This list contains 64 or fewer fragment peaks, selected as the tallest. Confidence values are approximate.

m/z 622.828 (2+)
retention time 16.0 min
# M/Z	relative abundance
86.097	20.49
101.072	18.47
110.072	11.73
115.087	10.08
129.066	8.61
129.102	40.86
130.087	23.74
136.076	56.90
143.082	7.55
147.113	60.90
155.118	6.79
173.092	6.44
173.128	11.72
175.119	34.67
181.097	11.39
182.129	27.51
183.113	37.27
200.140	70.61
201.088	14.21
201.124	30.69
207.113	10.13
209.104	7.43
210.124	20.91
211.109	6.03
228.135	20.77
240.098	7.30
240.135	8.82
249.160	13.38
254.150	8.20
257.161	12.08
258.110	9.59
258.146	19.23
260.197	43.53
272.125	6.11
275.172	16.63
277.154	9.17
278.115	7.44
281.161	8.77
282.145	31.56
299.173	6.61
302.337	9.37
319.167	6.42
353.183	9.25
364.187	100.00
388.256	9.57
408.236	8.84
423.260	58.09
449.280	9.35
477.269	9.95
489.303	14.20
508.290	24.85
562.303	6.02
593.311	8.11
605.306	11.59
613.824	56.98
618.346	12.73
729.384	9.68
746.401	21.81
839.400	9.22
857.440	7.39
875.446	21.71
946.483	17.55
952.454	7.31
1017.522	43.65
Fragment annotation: y1 +K 147.113; y2 +Q 275.172; y3 +I 388.256; y4 +T 489.303; y5 +E 618.346; y6 +Q 746.401; y7 +E 875.446; y8 +A 946.483; y9 +A 1017.522; b2 +QV 228.135; b3 +A 299.173; y1-H2O 129.102; y1-NH3 130.087; y2-H2O 257.161; y2-NH3 258.146; y6-NH3 729.384; y7-H2O 857.440; b2-H2O 210.124; b2-NH3 211.109; b3-H2O 281.161; b3-NH3 282.145; b4-NH3 353.183; a1 101.072; a2 200.140; prec-H2O²⁺ 613.824; int AA-CO 115.087; int AA 143.082; int AE-CO 173.092; int AE 201.088; int EQ-H2O 240.098; int EQ 258.110; int AAE 272.125; imm L/I 86.097
Peptide call: QVAAEQETIQK, 99%
Monoisotopic mass: 1243.6408 Da
Intensity explained: 52%
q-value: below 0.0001
Measured neutral mass: 1243.641 Da

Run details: The sample was prepared from Giardia duodenalis assemblage B. Experimental condition: strain: WBC6; material: trophozoites; genotype: wild type (untransfected); medium: modified TYI-S-33. Protease for the digest: trypsin. Tandem mass spectra were obtained on Q Exactive HF by means of HCD fragmentation.